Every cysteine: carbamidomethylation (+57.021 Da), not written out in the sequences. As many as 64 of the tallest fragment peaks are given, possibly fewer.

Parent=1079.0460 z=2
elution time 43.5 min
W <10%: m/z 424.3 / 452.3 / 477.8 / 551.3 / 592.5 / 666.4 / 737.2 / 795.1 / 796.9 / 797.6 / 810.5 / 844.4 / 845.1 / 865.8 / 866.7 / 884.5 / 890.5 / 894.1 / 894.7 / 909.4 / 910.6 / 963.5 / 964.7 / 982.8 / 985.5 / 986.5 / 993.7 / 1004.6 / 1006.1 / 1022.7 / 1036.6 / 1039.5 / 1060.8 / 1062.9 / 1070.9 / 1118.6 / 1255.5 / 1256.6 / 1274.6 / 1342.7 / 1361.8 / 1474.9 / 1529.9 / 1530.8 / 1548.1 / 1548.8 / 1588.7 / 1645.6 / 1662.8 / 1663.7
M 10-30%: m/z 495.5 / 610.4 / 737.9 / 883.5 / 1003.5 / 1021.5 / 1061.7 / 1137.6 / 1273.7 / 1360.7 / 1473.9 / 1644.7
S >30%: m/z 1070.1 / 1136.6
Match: EQIVVDLSHPGVSADDQVSR[Label:13C(6)]
Certainty: 99%
Other possibilities: none
Theoretical neutral mass: 2156.0805 Da; Mass error: -1.4 ppm; Cleavages seen: 11 of 19; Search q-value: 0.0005; Source protein: UDP-glucose 6-dehydrogenase (Ugdh, O70475); Organism: Mus musculus; Observed mass: 2156.077 Da
Marked peaks:
mz,ion
452.3,b4-H2O
495.5,y4
551.3,b5-H2O
610.4,y5
666.4,b6-H2O
737.9,y14++
795.1,y15++
844.4,y16++
883.5,y8
894.1,y17++
964.7,y9-H2O
1003.5,b9-H2O
1021.5,b9 or y10-H2O
1039.5,y10
1070.1,parent-H2O++
1136.6,y11
1137.6,y11 isotope
1273.7,y12
1342.7,y13-H2O
1360.7,y13
1473.9,y14
1474.9,y14 isotope
1529.9,b15-H2O
1588.7,y15
1644.7,b16-H2O
1645.6,b16-H2O isotope
1662.8,b16
1663.7,b16 isotope

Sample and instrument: The sample was prepared from Mus musculus. Experimental condition: strain: TtT/GF; material: cultured cells; silac mix: vehicle (light) and TGFβ (heavy); fraction: fraction 2. Proteins were proteolysed with trypsin. MS instrument: LTQ Orbitrap. Low-resolution MS/MS; allow 0.5 m/z on fragment masses.